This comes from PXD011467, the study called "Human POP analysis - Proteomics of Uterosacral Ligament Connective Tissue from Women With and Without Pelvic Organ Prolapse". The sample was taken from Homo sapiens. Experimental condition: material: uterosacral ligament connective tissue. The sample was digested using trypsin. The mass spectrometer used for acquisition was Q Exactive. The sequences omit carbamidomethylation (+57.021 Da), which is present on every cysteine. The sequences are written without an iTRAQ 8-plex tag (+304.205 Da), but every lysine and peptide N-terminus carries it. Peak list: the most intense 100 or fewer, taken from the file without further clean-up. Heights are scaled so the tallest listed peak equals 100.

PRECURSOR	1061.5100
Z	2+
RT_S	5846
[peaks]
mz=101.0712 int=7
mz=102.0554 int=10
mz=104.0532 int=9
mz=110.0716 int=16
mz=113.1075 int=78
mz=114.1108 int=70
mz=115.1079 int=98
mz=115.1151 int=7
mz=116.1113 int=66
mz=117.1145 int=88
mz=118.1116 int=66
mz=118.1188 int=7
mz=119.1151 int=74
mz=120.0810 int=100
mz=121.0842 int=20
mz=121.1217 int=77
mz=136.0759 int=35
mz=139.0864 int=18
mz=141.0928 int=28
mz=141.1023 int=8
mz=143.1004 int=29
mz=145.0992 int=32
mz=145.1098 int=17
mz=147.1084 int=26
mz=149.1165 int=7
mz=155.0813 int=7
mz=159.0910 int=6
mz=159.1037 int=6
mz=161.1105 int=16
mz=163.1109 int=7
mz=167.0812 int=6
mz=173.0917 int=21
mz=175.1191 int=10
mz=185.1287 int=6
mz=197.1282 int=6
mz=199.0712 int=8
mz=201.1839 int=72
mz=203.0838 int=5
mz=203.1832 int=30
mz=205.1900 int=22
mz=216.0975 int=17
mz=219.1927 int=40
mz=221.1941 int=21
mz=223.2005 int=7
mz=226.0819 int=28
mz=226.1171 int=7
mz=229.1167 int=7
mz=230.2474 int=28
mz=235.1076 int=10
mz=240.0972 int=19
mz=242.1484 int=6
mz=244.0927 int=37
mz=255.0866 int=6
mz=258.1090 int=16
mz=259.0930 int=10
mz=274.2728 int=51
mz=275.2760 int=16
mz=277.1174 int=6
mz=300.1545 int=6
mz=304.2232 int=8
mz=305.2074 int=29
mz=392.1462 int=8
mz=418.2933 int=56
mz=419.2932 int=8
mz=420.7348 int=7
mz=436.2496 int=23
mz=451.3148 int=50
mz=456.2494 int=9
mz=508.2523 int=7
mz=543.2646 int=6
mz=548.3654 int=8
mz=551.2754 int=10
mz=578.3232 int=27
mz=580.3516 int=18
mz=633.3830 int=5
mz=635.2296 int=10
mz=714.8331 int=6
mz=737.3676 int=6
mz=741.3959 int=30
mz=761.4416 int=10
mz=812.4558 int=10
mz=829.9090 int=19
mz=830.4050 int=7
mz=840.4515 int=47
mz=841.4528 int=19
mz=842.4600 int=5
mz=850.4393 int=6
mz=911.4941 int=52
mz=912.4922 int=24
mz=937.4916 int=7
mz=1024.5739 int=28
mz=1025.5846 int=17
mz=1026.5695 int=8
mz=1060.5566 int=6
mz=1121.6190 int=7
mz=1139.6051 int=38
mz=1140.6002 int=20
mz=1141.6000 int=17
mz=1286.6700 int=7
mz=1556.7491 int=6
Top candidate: LCYVALDFENEMATAA [0.99]
Mods: only the fixed ones
Molecular formula: C86[13C]7H144N21[15N]O30S2
Theoretical neutral mass: 2121.0065 Da
Mass error: -0.5 ppm
Matched intensity: 49%
Backbone bonds with an ion: 8 of 15
Termini: one end was not made by the enzyme
Marked peaks: reporter ion at 115.1079, reporter ion at 117.1145, reporter ion at 113.1075, reporter ion at 121.1217, reporter ion at 119.1151, reporter ion at 114.1108, reporter ion at 118.1116, reporter ion at 116.1113, b1 at 418.2933, b5 at 911.4941, b4 at 840.4515, b7 at 1139.6051, immonium Y at 136.0759, b3 at 741.3959, b6 at 1024.5739, b2 at 578.3232, b5 iso1 at 912.4922, b7 iso1 at 1140.6002, b4 iso1 at 841.4528, b7 iso2 at 1141.6000, b6 iso1 at 1025.5846, immonium E at 102.0554, a4 at 812.4558, immonium M at 104.0532, int DFE at 392.1462, b1 iso1 at 419.2932, reporter ion at 118.1188, reporter ion at 115.1151, b8 at 1286.6700, int ALD at 300.1545, b4 iso2 at 842.4600